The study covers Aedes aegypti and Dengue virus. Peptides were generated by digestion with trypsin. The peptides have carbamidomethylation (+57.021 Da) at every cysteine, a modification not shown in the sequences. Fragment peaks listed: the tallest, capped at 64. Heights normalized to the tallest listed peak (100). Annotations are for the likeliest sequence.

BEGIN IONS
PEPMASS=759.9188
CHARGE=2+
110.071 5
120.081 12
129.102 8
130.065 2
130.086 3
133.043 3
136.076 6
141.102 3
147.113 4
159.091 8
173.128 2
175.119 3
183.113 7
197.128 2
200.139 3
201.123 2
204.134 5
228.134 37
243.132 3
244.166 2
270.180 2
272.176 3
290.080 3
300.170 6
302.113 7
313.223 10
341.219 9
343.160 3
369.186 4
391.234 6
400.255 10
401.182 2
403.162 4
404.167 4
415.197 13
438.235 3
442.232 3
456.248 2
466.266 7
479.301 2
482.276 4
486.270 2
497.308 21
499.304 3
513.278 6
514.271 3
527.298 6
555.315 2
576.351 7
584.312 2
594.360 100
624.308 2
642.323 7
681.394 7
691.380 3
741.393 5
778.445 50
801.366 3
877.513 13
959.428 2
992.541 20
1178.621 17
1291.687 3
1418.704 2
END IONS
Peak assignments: y(1) at 147.11; y(2) at 204.13; y(4) at 400.26; y(5) at 497.31; y(6) at 594.36; y(7) at 681.39; y(8) at 778.45; y(9) at 877.51; y(10) at 992.54; y(11) at 1178.62; b(3) at 228.13; b(4) at 341.22; b(5) at 527.30; b(6) at 642.32; b(7) at 741.39; y(1)-H2O at 129.10; y(1)-NH3 at 130.09; b(6)-H2O at 624.31; a(3) at 200.14; a(4) at 313.22; a(5) at 499.30; int(VP) at 197.13; int(GVL) at 270.18; int(LW-CO) at 272.18; int(LW) at 300.17; int(WD) at 302.11; int(PPPV) at 391.23; int(WDV) at 401.18; int(LWD) at 415.20; W immonium at 159.09
Plausible peptides:
- AGVLWDVPSPPPVGK - confident
PTMs: none
Calculated mass: 1517.8242 Da
Error: -0.8 ppm
Explained intensity: 76%
Bond coverage: 11 of 14
Precursor neutral mass: 1517.823 Da
Order taken from the database: A1-V3, P12-V13